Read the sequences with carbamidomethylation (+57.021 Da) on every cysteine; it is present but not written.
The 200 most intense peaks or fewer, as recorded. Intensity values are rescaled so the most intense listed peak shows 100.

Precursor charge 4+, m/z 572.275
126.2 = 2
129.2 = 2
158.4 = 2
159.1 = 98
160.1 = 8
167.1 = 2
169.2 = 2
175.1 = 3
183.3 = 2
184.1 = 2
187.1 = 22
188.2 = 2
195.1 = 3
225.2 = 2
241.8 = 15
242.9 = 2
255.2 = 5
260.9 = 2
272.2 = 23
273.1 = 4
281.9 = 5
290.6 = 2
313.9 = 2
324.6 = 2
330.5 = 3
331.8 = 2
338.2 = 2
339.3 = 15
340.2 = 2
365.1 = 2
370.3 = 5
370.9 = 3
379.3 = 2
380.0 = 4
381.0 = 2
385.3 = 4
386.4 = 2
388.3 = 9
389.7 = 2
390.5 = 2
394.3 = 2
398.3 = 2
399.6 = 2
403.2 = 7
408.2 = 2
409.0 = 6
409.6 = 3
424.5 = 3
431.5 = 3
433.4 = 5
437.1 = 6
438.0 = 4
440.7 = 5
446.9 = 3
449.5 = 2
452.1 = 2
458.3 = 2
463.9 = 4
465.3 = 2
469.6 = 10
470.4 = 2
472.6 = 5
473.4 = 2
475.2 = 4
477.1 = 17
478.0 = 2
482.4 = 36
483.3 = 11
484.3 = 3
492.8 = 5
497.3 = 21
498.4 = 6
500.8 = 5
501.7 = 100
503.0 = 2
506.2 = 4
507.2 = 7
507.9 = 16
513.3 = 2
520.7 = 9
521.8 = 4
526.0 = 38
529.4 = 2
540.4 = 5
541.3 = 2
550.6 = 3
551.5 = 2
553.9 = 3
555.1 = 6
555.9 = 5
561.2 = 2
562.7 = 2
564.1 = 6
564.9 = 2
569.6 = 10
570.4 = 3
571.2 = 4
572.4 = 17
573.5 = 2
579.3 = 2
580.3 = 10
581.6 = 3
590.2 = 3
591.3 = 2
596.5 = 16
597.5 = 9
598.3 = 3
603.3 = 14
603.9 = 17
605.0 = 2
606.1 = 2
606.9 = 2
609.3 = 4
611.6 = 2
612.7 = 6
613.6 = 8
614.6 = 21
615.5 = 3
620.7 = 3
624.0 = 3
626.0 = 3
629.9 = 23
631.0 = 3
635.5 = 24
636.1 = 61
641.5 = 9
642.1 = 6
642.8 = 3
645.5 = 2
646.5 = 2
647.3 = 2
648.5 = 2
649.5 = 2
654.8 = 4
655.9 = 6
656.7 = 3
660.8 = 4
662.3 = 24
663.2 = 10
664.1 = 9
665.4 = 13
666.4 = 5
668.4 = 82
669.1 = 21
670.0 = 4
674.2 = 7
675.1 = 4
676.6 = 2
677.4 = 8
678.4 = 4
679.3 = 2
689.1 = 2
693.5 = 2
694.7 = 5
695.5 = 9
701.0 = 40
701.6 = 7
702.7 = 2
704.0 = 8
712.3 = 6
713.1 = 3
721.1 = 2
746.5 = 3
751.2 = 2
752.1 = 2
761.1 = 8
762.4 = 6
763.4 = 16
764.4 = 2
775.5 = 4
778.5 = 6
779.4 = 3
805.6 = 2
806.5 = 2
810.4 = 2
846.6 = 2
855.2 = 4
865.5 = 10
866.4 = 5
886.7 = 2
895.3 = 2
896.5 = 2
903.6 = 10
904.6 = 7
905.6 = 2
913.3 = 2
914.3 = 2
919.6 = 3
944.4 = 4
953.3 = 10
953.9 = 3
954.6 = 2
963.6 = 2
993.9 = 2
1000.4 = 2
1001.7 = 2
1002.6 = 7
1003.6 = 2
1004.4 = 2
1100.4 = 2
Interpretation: SVPPVARSS[+79.9663]PQHSLS[+79.9663]NPLPR - medium, 70% or SVPPVARS[+79.9663]SPQHSLS[+79.9663]NPLPR - very low, 25%
Protein's organism: Homo sapiens
Observed mass: 2285.071 Da
Fragment assignments for the first candidate:
| m/z | ion |
|---|---|
| 175.1 | y1+ |
| 272.2 | y2+ |
| 385.3 | y3+ |
| 482.4 | y4+ |
| 241.8 | y4++ |
| 596.5 | y5+ |
| 763.4 | y6+ |
| 636.1 | y16+++ |
| 701.0 | y18+++ |
| 187.1 | b2+ |
| 662.3 | b12++ |
| 665.4 | y6-H3PO4+ |
| 778.5 | y7-H3PO4+ |
| 865.5 | y8-H3PO4+ |
| 1002.6 | y9-H3PO4+ |
| 613.6 | b12-H3PO4++ |
| 159.1 | a2+ |
| 614.6 | y11-H3PO4++ or y10++ |
| 668.4 | y17+++ or y18-H3PO4+++ |
| 953.3 | y17-H3PO4++ or y16++ |
| 483.3 | y4+ iso1 |
| 666.4 | y6-H3PO4+ iso1 |
| 764.4 | y6+ iso1 |
| 779.4 | y7-H3PO4+ iso1 |
| 866.4 | y8-H3PO4+ iso1 |
| 1003.6 | y9-H3PO4+ iso1 |

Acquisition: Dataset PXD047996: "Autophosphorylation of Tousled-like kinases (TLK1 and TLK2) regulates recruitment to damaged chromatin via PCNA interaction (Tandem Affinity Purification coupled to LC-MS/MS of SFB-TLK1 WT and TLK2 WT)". The analysed material came from Homo sapiens. Recorded for this sample: strain: HEK293T; material: cell lysate, soluble fraction; genotype: overexpression of SFB-tagged TLK2 wild type; treatment: bait SFB-TLK2; time: 24 hours after transfection; medium: DMEM with 10% fetal bovine serum; extract: tandem affinity purification (streptavidin, S-protein). Mass spectrometer used: Orbitrap Fusion. Fragments were measured at unit resolution, so match them within 0.5 m/z.